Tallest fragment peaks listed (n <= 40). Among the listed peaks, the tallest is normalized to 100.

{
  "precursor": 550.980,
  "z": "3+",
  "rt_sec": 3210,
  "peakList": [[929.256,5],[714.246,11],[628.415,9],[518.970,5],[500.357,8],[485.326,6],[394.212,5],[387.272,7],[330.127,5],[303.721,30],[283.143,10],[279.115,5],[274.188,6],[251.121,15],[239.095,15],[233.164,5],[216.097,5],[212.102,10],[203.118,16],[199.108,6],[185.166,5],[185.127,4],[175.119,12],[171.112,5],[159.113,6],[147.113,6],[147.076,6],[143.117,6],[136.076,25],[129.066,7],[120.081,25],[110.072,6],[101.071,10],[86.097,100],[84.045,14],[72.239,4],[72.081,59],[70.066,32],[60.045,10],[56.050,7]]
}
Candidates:
1. QQPNLSVAGQQIIVR - probable
PTMs: none; Chemical formula: C71H123N23O22; Explained intensity: 55%; Bonds covered: 5 of 14; Source protein: Conserved extracellular matrix binding protein (FTRO_0010590, A0A3F3GY40); Position in protein: 46-60; Order not shown by the fragments: Q1-Q10
What each peak is: 60.045: imm(S), 70.066: imm(P), 72.081: imm(V), 84.045: imm(Q-17), 86.097: imm(L/I), 101.071: a1, 129.066: int(AG), 143.117: int(VA-28), 171.112: int(VA), 175.119: y1, 212.102: int(PN), 274.188: y2, 387.272: y3, 500.357: y4, 628.415: y5

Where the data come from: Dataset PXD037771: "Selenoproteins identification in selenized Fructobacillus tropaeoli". The material is from Fructobacillus tropaeoli. Cell-free extract separated by SEC (Superdex 200) with ICP-MS detection of Se; main peak collected, reduced (DTT), alkylated (iodoacetamide), trypsin digested on filter; nanoLC C18 90 min gradient, Q Exactive HF MS/MS. Digestion: trypsin. Acquired on Q Exactive HF with HCD.